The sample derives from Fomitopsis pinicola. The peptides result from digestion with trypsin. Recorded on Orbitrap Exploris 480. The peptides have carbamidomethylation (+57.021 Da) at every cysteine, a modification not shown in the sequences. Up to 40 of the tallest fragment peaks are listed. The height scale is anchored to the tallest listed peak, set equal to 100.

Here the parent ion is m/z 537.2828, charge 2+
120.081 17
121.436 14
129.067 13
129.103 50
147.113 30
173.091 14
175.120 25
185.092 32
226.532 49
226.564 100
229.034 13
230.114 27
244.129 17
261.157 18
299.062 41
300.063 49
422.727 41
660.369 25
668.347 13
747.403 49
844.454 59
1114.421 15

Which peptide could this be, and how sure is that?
{"GATPSSVNVNK": 0.99}

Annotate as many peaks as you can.
147.113  y1
261.157  y2
660.369  y6
747.403  y7
844.454  y8
422.727  y8++
129.067  b2
230.114  b3
129.103  y1-H2O
244.129  y2-NH3

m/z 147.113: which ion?
The peak at m/z 147.113 is the ion y1, which here means the last residue (K), charge 1+.